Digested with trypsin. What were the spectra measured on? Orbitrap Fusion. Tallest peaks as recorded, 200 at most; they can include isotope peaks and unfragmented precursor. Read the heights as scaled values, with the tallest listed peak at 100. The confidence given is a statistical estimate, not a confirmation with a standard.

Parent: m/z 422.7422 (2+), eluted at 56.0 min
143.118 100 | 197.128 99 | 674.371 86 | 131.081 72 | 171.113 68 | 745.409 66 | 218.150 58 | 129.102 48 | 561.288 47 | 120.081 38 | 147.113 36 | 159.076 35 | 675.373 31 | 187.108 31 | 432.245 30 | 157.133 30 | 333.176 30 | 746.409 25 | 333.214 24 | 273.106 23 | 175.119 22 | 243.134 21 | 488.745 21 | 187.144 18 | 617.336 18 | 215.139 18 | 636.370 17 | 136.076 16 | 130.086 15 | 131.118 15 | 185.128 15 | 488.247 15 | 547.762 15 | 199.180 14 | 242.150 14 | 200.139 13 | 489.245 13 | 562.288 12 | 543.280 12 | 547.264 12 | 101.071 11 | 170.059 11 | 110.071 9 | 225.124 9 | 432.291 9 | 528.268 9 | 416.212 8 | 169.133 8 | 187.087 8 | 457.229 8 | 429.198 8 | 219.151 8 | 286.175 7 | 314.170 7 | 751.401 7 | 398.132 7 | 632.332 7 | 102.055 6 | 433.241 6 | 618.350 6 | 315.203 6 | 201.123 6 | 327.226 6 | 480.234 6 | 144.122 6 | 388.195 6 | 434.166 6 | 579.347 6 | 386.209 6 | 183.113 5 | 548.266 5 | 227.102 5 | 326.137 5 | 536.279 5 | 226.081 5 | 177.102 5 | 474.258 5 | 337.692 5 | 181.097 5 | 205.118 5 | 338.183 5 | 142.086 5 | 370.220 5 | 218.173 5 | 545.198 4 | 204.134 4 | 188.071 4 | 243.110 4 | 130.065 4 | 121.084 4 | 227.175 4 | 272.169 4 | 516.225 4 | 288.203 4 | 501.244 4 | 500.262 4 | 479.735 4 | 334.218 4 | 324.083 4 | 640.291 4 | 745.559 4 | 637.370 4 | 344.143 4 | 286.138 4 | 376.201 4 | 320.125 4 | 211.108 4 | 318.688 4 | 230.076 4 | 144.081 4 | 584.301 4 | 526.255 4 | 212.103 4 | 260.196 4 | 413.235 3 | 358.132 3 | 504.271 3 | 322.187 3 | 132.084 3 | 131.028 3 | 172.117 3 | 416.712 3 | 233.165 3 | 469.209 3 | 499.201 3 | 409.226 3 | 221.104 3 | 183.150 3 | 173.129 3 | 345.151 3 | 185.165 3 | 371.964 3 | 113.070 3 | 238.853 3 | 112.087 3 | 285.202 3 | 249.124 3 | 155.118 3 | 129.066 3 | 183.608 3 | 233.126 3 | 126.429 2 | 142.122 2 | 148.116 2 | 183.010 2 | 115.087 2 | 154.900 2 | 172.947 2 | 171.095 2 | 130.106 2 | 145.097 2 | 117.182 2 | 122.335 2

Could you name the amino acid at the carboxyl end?
The residue is lysine (K).

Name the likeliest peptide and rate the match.
VALEVDAK
ID confidence: very high, 99%
Other candidates: nothing close

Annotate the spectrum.
a2 at 143.118, y6 at 674.371, b2 at 171.113, y7 at 745.409, y2 at 218.150, y1-18 at 129.102, y5 at 561.288, y1 at 147.113, y6 M+1 at 675.373, y4 at 432.245, y3 at 333.176, y7 M+1 at 746.409, y1-17 at 130.086, y2-18 at 200.139, y5 M+1 at 562.288, y5-18 at 543.280, internal LEVD at 457.229, y2 M+1 at 219.151, internal ALE at 314.170, imm E at 102.055, y2-17 at 201.123, a2 M+1 at 144.122, internal EVD-18 at 326.137, y6^2 at 337.692, internal EVD at 344.143, internal VDA at 286.138, b4 at 413.235, b2 M+1 at 172.117, y1 M+1 at 148.116, y1-18 M+1 at 130.106

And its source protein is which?
DNA-directed DNA polymerase (CLOSTASPAR_06810, C0DC03, [Clostridium] asparagiforme), residues 94 to 101.